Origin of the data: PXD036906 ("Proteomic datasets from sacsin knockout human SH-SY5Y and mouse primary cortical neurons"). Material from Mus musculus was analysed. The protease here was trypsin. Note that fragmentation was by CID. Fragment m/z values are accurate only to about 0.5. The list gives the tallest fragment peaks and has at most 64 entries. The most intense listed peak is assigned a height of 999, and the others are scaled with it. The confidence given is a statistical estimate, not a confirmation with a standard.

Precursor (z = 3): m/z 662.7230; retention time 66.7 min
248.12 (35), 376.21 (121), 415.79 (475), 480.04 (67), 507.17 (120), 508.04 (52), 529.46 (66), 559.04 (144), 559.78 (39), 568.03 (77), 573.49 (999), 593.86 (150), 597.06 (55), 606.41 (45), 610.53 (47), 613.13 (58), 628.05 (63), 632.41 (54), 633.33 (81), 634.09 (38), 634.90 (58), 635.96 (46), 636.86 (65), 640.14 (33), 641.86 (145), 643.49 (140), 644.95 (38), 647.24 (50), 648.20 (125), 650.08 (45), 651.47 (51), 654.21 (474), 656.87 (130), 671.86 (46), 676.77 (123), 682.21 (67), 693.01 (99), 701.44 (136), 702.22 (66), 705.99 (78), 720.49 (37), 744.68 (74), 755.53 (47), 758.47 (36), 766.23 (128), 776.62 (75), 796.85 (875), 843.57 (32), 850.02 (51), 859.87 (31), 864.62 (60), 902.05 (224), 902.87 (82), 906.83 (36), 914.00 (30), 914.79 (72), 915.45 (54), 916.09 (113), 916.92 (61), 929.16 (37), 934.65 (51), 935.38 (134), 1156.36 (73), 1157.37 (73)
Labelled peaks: 701.44 y6; 843.57 y14++; 415.79 b4++; 529.46 b7++ +GAV; 593.86 b8++ +E; 643.49 b9++ +V; 693.01 b10++ +V; 850.02 b13++ +WAG; 656.87 precursor-H2O+++
Assignment: [TMT6plex]-AK[TMT6plex]GDGAVEVVWAGLR
Estimated confidence: 99%
Next best: n/a
Mass error: +0.4 ppm; Intensity explained: 18%; Backbone bonds with an ion: 7 of 14; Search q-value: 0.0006; Protein's organism: Mus musculus; Measured neutral mass: 1985.147 Da; Order not shown by the fragments: K2-D4, G5-V7, W11-G13, L14-R15